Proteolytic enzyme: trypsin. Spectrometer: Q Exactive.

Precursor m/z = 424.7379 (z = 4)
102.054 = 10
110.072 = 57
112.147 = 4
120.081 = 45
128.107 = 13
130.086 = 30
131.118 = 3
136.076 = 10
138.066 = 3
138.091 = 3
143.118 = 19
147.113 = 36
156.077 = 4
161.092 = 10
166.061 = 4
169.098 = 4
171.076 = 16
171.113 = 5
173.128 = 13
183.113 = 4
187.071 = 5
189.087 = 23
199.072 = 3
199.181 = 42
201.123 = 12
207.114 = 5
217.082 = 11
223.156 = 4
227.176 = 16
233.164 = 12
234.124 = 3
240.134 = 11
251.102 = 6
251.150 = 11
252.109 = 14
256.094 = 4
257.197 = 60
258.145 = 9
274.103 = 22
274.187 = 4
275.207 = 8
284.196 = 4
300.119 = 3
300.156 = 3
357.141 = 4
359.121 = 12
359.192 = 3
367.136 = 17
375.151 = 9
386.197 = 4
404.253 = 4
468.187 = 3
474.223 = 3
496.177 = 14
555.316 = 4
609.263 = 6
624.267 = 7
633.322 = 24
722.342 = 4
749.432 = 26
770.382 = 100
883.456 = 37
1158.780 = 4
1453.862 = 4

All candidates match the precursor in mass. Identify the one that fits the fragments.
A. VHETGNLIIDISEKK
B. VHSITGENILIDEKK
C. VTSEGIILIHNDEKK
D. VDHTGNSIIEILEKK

C

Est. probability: 99%
Annotated peaks: {"imm(E)": 102.05, "imm(H)": 110.07, "y1-NH3": 130.09, "y1": 147.11, "a2": 173.13, "b2-H2O": 183.11, "b2": 201.12, "int. SEG-H2O": 256.09, "y2-H2O": 257.20, "int. SEG": 274.10, "y2": 275.21, "int. GII": 284.20, "int. EGI": 300.16, "int. NDE": 359.12, "int. HND": 367.14, "int. TSEG": 375.15, "y3": 404.25, "b5": 474.22, "int. HNDE": 496.18, "y9^2": 555.32, "y5": 633.32, "y6": 770.38, "y7": 883.46}